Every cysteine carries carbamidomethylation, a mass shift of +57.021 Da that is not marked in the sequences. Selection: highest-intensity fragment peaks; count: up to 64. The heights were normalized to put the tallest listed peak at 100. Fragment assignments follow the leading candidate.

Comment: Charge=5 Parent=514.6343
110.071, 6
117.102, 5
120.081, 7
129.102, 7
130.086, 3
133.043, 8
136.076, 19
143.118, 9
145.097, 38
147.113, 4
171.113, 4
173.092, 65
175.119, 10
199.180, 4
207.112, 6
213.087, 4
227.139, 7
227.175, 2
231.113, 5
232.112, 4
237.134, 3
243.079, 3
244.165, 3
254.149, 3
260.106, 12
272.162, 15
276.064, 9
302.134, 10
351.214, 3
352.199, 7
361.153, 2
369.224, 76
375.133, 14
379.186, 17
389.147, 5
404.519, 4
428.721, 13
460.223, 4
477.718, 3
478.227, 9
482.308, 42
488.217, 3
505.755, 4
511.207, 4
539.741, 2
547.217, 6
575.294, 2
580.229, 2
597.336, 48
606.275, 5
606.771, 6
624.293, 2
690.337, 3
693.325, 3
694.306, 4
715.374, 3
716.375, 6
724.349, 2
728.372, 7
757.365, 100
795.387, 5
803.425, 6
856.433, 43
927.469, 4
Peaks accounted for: 147.113 -> y1 | 575.294 -> y4 | 539.741 -> y9^2 | 478.227 -> b4 | 129.102 -> y1-H2O | 130.086 -> y1-NH3 | 460.223 -> b4-H2O | 606.275 -> b10-H2O^2 | 606.771 -> b10-NH3^2 | 110.071 -> imm. H | 120.081 -> imm. F | 133.043 -> imm. C(cam) | 136.076 -> imm. Y
First choice: QFTTLDRDHDVYTGNCAHYQK
Estimated probability: 60%
Other contenders: none of these - 40%
Neutral mass: 2568.135 Da
Further peaks fit a co-eluting peptide: TAVCDIPPR [z=2] - 173.092 -> b2 | 175.119 -> y1 | 272.162 -> b3 | 369.224 -> y3 | 482.308 -> y4 | 547.217 -> b5 | 597.336 -> y5 | 757.365 -> y6 | 856.433 -> y7 | 927.469 -> y8

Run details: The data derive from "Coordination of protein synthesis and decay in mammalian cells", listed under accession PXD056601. The biological source of the sample is Mus musculus. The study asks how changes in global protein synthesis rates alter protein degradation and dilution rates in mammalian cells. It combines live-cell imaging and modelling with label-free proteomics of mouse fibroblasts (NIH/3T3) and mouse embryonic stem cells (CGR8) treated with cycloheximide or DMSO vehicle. Proteins were proteolysed with trypsin. The mass spectrometer used was Orbitrap Exploris 480, with HCD as the fragmentation method.